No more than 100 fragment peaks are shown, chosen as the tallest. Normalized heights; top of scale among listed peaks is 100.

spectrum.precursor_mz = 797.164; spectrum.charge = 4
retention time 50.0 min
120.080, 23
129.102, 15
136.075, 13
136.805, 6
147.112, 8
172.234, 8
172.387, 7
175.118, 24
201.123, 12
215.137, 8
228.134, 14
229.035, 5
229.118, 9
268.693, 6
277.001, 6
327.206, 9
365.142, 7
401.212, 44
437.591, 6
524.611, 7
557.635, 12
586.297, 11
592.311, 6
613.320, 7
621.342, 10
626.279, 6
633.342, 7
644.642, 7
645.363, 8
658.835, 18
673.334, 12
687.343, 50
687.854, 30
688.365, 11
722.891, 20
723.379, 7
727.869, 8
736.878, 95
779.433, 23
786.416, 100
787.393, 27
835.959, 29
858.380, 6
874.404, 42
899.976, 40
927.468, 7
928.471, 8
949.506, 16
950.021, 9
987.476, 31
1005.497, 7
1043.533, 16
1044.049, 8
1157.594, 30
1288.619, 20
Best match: IRHVDAHATLSDGVVVQVMGLLSNSGQPER
Certainty: confident, 99%
Elemental formula: C135H225N43O44S
Calculated monoisotopic mass: 3184.6411 Da
Bonds covered: 16 of 29
Protein match: Ras GTPase-activating protein-binding protein 2 (G3BP2, Q9UN86)
Location: 77-106
Protein's organism: Homo sapiens
Fragment annotation: 786.416 = b15++ | 736.878 = b14++ | 687.343 = b13++ | 401.212 = y3 | 874.404 = y8 | 899.976 = b17++ | 987.476 = y9 | 1157.594 = y11 | 835.959 = b16++ | 175.118 = y1 | 1288.619 = y12 | 658.835 = b12++ | 1043.533 = b20++ | 949.506 = b18++ | 228.134 = internal-VQ | 201.123 = internal-LS | 557.635 = b16+++ | 673.334 = y6 | 586.297 = y5 | 621.342 = b5 | 727.869 = b14-H2O++ | 215.137 = internal-TL | 633.342 = b18+++ | 524.611 = b15+++ | 592.311 = b11-H2O++

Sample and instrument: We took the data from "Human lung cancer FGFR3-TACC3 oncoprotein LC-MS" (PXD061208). Organism: Homo sapiens. Recorded for this sample: strain: A549; material: cell lysate immunoprecipitate; genotype: FGFR3 overexpression; extract: anti-FLAG immunoprecipitation. The enzyme used for digestion was trypsin. Fragmentation: HCD; instrument: Orbitrap Exploris 480.